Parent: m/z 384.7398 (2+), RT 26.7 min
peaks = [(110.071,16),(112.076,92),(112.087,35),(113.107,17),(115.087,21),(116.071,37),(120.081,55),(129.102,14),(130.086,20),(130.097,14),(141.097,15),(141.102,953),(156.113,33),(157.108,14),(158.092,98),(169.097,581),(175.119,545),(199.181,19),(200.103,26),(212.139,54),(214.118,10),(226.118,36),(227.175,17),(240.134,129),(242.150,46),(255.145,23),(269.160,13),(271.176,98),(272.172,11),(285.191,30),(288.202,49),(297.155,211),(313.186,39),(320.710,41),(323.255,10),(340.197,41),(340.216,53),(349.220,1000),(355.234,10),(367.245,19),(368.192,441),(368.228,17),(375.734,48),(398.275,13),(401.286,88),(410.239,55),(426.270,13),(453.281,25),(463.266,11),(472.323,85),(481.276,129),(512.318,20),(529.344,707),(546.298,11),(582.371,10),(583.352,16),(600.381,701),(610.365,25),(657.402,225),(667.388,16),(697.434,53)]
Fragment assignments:
y1 +R	175.119
y2 +L	288.202
y3 +L	401.286
y4 +A	472.323
y5 +Q	600.381
b2 +PA	169.097
b3 +Q	297.155
b4 +A	368.192
b5 +L	481.276
y1-H2O	157.108
y1-NH3	158.092
y2-NH3	271.176
y5-NH3	583.352
b5-H2O	463.266
a2	141.102
a3	269.160
a4	340.197
a5	453.281
precursor-H2O^2+	375.734
LL-CO internal	199.181
AQ internal	200.103
LL internal	227.175
QAL internal	313.186
QALL internal	426.270
Imm-R-NH3	112.087
Rank 1: PAQALLR (70%)

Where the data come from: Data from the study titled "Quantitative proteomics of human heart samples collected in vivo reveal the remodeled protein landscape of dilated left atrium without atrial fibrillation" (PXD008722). The sample under study is from Homo sapiens. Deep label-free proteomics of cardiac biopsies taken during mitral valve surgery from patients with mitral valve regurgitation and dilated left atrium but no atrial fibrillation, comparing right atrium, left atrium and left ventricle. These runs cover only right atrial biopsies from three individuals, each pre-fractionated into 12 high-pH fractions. The digestion used trypsin. Setup: Q Exactive, HCD.